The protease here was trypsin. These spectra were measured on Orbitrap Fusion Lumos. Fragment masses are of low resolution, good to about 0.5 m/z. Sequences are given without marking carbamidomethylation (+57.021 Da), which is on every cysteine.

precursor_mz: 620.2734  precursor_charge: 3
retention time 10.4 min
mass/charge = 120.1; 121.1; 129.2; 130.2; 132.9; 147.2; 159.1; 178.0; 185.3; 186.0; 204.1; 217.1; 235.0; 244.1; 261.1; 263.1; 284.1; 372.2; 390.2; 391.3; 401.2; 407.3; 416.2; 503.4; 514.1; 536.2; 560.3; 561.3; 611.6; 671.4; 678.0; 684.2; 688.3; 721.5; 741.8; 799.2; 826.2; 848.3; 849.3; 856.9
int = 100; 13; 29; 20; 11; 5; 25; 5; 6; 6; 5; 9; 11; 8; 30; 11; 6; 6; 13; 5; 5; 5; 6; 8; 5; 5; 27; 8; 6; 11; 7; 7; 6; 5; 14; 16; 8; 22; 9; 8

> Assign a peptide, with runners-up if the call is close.
FDDDKGFWCQGLEGGK - 0.99

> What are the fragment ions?
imm(F) at 120.1, y1-H2O at 129.2, y1 at 147.2, imm(W) at 159.1, y2 at 204.1, a2 at 235.0, y3-NH3 at 244.1, y3 at 261.1, b2 at 263.1, y4-H2O at 372.2, y4 at 390.2, y5 at 503.4, y6 at 560.3, y6 13C at 561.3, y7-NH3 at 671.4, y7 at 688.3, y13²⁺ at 741.8, y14²⁺ at 799.2

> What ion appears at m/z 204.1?
m/z 204.1 represents y2, namely the last 2 residues (GK), charge 1+.

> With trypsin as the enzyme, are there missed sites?
The number of missed sites is 1: after K5.

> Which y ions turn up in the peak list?
y1, y2, y3, y4, y5, y6, y7, y13 and y14.